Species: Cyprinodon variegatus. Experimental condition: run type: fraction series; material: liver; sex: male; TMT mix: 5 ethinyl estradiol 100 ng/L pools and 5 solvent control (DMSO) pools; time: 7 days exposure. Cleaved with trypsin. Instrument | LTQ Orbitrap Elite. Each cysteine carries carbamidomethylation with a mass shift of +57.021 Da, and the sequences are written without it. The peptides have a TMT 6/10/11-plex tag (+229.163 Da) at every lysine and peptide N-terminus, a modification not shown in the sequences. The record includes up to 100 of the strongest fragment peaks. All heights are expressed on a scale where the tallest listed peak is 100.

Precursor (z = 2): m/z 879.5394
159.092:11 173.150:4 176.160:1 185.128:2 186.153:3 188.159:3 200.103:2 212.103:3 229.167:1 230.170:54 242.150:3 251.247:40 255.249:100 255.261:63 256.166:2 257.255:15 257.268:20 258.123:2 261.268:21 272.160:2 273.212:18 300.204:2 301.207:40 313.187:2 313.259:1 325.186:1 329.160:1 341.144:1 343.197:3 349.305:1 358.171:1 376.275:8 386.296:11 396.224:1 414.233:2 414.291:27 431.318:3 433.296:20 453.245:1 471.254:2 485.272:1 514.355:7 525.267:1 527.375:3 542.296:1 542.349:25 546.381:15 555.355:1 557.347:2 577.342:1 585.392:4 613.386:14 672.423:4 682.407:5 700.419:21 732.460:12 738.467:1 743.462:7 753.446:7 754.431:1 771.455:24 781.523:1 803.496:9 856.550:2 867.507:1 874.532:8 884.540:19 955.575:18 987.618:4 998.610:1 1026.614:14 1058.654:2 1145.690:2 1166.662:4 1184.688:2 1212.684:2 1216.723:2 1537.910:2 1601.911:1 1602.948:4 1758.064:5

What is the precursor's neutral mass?
1757.064 Da [(m/z − 1.00728) × 2].

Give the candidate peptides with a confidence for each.
ALQASALAAWLGK
How sure: 99%
Other possibilities: none in contention

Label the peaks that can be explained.
mz,ion
159.09,Imm-W
185.13,int AL
200.10,int QA
230.17,cleaved tag
242.15,int LQ
256.17,int ALA
258.12,int AW
272.16,int SAL
273.21,a1
301.21,b1
313.19,int LQA
329.16,int AAW
343.20,int ASAL
358.17,int QASA
376.28,y1
386.30,a2
414.29,b2
433.30,y2
514.36,a3
542.35,b3
546.38,y3
585.39,a4
613.39,b4
672.42,a5
682.41,b5-H2O
700.42,b5
732.46,y4
743.46,a6
753.45,b6-H2O
754.43,b6-NH3
771.46,b6
803.50,y5
856.55,a7
867.51,b7-NH3
874.53,y6
884.54,b7
955.58,b8
987.62,y7
1026.61,b9
1058.65,y8
1145.69,y9
1212.68,b10
1216.72,y10
1758.06,prec

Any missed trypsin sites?
No missed cleavages.

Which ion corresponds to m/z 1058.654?
The peak at m/z 1058.654 is the ion y8, which here means the last 8 residues (ALAAWLGK), charge 1+.

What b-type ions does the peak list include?
b1, b2, b3, b4, b5, b6, b7, b8, b9 and b10.